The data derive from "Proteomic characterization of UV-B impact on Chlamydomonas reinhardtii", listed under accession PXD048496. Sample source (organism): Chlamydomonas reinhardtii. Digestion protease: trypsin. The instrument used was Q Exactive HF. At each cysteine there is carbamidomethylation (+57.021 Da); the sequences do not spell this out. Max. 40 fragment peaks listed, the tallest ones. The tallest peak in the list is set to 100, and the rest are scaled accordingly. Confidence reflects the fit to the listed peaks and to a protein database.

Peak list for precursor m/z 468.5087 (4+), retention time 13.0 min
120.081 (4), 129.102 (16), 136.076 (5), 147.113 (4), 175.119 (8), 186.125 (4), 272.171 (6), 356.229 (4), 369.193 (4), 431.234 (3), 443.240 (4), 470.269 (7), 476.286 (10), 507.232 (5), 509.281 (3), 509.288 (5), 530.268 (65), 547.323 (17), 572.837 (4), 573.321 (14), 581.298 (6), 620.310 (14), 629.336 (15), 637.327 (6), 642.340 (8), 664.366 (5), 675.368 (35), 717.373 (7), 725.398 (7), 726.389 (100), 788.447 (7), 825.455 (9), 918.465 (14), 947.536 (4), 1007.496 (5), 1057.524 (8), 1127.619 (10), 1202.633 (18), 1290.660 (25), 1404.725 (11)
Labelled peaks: {"y1": 175.12, "y2": 272.17, "y5": 530.27, "y6": 629.34, "y7": 726.39, "y8": 825.46, "b4": 476.29, "b5": 547.32, "b9": 918.47, "b11(2+)": 573.32, "y3-NH3": 369.19, "b11-H2O": 1127.62, "int. GK": 186.13, "int. AGKV": 356.23, "imm Y": 136.08}
Assignment: KAYLAENAGKVPVGSNPR, probability 0.99
Mods: none
Calculated mass: 1870.0061 Da
Precursor mass error: -0.2 ppm
From protein: Large ribosomal subunit protein bL28c (CHLRE_06g265800v5, A8HWS8)
Organism: Chlamydomonas reinhardtii
Precursor neutral mass: 1870.006 Da
Order not shown by the fragments: K1-L4, E6-G9, G14-N16